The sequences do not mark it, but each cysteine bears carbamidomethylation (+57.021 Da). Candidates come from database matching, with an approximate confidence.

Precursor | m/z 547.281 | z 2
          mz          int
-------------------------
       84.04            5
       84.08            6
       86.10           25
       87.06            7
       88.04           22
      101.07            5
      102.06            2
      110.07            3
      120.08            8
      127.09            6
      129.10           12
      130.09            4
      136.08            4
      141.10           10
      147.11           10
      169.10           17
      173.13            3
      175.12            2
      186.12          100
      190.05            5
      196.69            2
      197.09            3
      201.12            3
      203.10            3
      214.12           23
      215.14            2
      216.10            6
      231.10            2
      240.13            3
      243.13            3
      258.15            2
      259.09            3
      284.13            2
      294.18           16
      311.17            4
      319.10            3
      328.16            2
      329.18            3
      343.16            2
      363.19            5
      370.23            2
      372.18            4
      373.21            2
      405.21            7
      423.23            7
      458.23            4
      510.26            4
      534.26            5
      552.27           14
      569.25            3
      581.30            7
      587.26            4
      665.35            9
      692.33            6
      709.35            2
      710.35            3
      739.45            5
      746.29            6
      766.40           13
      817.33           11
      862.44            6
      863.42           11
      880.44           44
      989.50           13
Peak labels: 84.04 is immonium E-H2O | 84.08 is immonium K-NH3 | 86.10 is immonium L/I | 87.06 is a1+ | 102.06 is immonium E | 120.08 is immonium F | 129.10 is y1-H2O+ | 130.09 is y1-NH3+ | 147.11 is y1+ | 186.12 is a2+ | 197.09 is b2-NH3+ | 214.12 is b2+ | 215.14 is int. TI | 216.10 is int. NT | 243.13 is int. IE | 259.09 is int. EE | 294.18 is y2+ | 311.17 is int. NTI-H2O | 328.16 is b3+ | 329.18 is int. NTI | 372.18 is int. IEE | 405.21 is y3-H2O+ | 423.23 is y3+ | 458.23 is int. NTIE | 534.26 is y4-H2O+ | 552.27 is y4+ | 665.35 is y5+ | 766.40 is y6+ | 862.44 is y7-H2O+ | 863.42 is y7-NH3+ | 880.44 is y7+
Putative peptide: NVNTIEEFK
P(correct): 0.99
Explained intensity: 68%; Backbone bonds with an ion: 7 of 8
Likely also present: TEDRDEALQAFSEK, charge 3, m/z 546.93; its peaks: 231.10 is b2+ | 363.19 is y3+ | 510.26 is y4+ | 581.30 is y5+ | 709.35 is y6+ | 746.29 is b6+ | 817.33 is b7+

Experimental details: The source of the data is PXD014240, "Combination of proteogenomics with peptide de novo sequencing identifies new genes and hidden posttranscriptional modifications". This one is from Sordaria macrospora. The digesting enzyme was trypsin.